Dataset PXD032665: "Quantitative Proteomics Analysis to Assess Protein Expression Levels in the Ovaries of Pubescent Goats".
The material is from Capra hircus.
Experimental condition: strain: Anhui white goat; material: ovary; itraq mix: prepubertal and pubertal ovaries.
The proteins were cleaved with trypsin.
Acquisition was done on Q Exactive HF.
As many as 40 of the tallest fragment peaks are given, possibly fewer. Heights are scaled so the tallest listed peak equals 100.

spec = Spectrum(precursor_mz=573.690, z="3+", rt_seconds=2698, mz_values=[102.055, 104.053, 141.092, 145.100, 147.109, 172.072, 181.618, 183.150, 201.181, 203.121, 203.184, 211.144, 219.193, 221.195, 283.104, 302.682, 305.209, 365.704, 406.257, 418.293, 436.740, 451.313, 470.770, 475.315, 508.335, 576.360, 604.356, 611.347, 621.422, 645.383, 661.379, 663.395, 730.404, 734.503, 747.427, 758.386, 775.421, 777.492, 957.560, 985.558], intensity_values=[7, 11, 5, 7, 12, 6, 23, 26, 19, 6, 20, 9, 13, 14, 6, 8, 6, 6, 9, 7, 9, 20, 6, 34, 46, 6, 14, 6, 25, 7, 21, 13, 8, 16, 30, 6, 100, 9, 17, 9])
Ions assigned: 451.313 [y1], 508.335 [y2], 621.422 [y3], 734.503 [y4], 418.293 [b1], 604.356 [b2], 661.379 [b3], 775.421 [b4], 985.558 [b6], 758.386 [b4-NH3], 576.360 [a2], 747.427 [a4], 957.560 [a6], 172.072 [int GN], 183.150 [int PI-CO], 211.144 [int PI], 305.209 [whole tag]
ID: (itraq8)-LE(cam)GNPIILGK(itraq8)
Estimated confidence: 0.70
Precursor neutral mass: 1718.048 Da